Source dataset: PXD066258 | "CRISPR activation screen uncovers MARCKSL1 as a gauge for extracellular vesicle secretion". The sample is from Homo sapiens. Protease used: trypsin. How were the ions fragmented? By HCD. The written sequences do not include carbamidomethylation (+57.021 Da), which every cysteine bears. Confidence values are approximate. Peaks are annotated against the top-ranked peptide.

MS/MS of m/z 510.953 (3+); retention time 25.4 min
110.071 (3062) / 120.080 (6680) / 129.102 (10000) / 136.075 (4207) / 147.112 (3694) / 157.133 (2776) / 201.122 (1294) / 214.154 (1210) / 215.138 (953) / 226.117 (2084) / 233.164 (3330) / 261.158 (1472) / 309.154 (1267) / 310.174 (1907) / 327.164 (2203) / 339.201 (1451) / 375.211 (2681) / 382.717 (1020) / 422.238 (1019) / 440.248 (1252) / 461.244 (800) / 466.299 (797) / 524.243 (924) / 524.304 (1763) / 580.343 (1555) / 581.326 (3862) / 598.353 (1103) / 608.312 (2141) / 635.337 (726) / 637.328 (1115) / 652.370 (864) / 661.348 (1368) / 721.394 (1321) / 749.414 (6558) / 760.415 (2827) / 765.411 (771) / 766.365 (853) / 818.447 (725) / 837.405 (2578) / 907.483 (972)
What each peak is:
- y(1) +K, 147.112
- y(2) +Y, 310.174
- y(4) +TI, 524.304
- y(6) +PQ, 749.414
- y(6)++, 375.211
- b(5), 598.353
- b(8)++ +PSP, 440.248
- y(1)-H2O, 129.102
- y(5)-NH3, 635.337
- b(4)-NH3, 466.299
- b(4)-H2O++, 233.164
- b(5)-H2O, 580.343
- b(5)-NH3, 581.326
- b(6)-H2O++, 339.201
- b(7)-NH3, 765.411
- b(7)-H2O++, 382.717
- a(2), 214.154
- int TI, 215.138
- int PQ, 226.117
- int PQT-H2O, 309.154
- int PQT, 327.164
- imm. Y, 136.075
Interpretation: QIKLDPSPQTIYK [almost certain]
Modified residues: none
Elemental formula: C70H115N17O21
Taxon: Homo sapiens